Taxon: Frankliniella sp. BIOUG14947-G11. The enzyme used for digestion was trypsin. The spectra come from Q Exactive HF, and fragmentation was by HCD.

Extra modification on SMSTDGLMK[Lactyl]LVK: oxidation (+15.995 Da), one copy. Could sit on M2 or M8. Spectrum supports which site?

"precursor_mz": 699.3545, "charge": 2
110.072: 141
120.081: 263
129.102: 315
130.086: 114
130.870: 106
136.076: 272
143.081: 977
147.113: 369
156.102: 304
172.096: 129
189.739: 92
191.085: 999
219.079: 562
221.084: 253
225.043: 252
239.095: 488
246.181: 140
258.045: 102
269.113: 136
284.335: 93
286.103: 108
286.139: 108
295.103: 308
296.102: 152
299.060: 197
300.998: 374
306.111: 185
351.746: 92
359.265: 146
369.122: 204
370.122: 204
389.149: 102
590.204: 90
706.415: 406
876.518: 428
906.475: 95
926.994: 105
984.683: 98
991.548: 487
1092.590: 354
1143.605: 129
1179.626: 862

The fragment evidence, b2+ at 219.079, y8+ at 991.548 and y10+ at 1179.626, agrees with M8 but not with M2. The peptide is SMSTDGLM[Oxidation]K[Lactyl]LVK; the site is M8.

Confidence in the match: strong
Interpreted peaks: 191.085: a2+, 1179.626: y10+, 219.079: b2+, 991.548: y8+, 876.518: y7+, 706.415: y5+, 147.113: y1+, 1092.590: y9+, 129.102: y1-H2O+, 306.111: b3+, 359.265: y3+, 246.181: y2+, 130.086: y1-NH3+, 286.139: DGL internal, 389.149: b4-H2O+